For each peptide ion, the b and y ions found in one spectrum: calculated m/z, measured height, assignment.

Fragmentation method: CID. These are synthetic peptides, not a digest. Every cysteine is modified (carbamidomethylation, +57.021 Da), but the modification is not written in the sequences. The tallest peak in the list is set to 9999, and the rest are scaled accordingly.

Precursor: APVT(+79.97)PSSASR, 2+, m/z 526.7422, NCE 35
[604.305,9999] [y6]
[491.224,7900] [y9(2+)]
[507.252,3401] [y5]
[442.697,1899] [y8(2+)]
[449.180,1200] [b4]
[785.319,1200] [y7]
[884.387,1100] [y8]
[268.166,800] [b3]
[420.220,800] [y4]
[169.097,600] [b2]
[333.188,500] [y3]
[633.264,400] [b6]
[175.119,300] [y1]
[262.151,200] [y2]
[302.656,200] [y6(2+)]
[546.232,200] [b5]
[720.296,200] [b7]
[878.366,200] [b9]
[254.130,100] [y5(2+)]

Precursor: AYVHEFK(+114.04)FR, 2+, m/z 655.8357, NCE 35
[489.251,9999] [y6(2+)]
[840.436,4899] [y5]
[538.785,4399] [y7(2+)]
[711.394,3798] [y4]
[977.495,3000] [y6]
[600.278,2500] [b5]
[471.235,1700] [b4]
[620.317,1500] [y8(2+)]
[564.325,1000] [y3]
[235.108,600] [b2]
[322.187,500] [y2]
[747.346,500] [b6]
[989.484,500] [b7]
[1076.564,500] [y7]
[1136.552,500] [b8]
[334.176,300] [b3]
[568.780,300] [b8(2+)]
[356.200,200] [y4(2+)]
[420.722,200] [y5(2+)]
[300.642,100] [b5(2+)]
[374.177,100] [b6(2+)]
[495.246,100] [b7(2+)]

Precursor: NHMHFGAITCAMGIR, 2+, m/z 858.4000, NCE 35
[1049.523,9999] [y10]
[1333.650,8100] [y12]
[1196.591,7699] [y11]
[667.277,4799] [b5]
[808.380,3701] [y7]
[732.849,3200] [y13(2+)]
[1464.691,3000] [y13]
[801.379,2700] [y14(2+)]
[383.150,2600] [b3]
[921.464,2400] [y8]
[908.420,1800] [b8]
[520.208,1600] [b4]
[992.502,1600] [y9]
[707.333,1500] [y6]
[795.336,1500] [b7]
[252.109,900] [b2]
[724.298,800] [b6]
[547.302,600] [y5]
[1371.575,600] [b12]
[476.265,500] [y4]
[1541.681,500] [b14]
[345.224,400] [y3]
[714.802,400] [b13(2+)]
[686.291,300] [b12(2+)]
[1009.467,300] [b9]
[771.344,200] [b14(2+)]
[1169.498,200] [b10]
[1240.535,200] [b11]
[1428.597,100] [b13]

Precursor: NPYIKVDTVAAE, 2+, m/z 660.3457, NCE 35
[586.819,9999] [b11(2+)]
[551.301,3501] [b10(2+)]
[1030.557,3200] [b9]
[1101.594,2500] [b10]
[616.345,1700] [b5]
[832.441,1700] [y8]
[603.324,1600] [y11(2+)]
[945.525,1400] [y9]
[488.250,1300] [b4]
[219.098,900] [y2]
[375.166,900] [b3]
[830.441,900] [b7]
[290.135,800] [y3]
[554.798,800] [y10(2+)]
[1172.631,700] [b11]
[490.251,600] [y5]
[1108.589,600] [y10]
[515.782,500] [b9(2+)]
[715.414,500] [b6]
[931.488,500] [b8]
[605.278,400] [y6]
[358.211,300] [b6(2+)]
[389.203,300] [y4]
[212.103,200] [b2]
[415.724,200] [b7(2+)]
[704.346,200] [y7]
[473.266,100] [y9(2+)]

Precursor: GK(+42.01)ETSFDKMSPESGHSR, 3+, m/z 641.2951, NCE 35
[847.876,9999] [y15(2+)]
[783.354,7001] [y14(2+)]
[769.359,5497] [y7]
[385.183,3601] [y7(2+)]
[543.263,2700] [y5]
[732.830,2500] [y13(2+)]
[856.391,2400] [y8]
[577.263,2300] [b10(2+)]
[689.314,1999] [y12(2+)]
[1153.519,1999] [b10]
[456.231,1600] [y4]
[625.790,1600] [b11(2+)]
[228.134,1500] [b2]
[357.177,1500] [b3]
[558.267,1400] [y10(2+)]
[690.311,1200] [b12(2+)]
[428.699,1100] [y8(2+)]
[672.306,1100] [y6]
[533.747,800] [b9(2+)]
[545.257,800] [b5]
[830.867,800] [b15(2+)]
[874.383,800] [b16(2+)]
[399.210,700] [y3]
[494.219,700] [y9(2+)]
[262.151,600] [y2]
[458.225,600] [b4]
[807.352,600] [b7]
[987.431,600] [y9]
[1066.487,600] [b9]
[762.338,500] [b14(2+)]
[733.827,400] [b13(2+)]
[935.447,400] [b8]
[272.135,300] [y5(2+)]
[336.657,300] [y6(2+)]
[404.180,300] [b7(2+)]
[200.109,200] [y3(2+)]
[229.616,200] [b4(2+)]
[468.227,200] [b8(2+)]
[692.325,200] [b6]
[1115.526,200] [y10]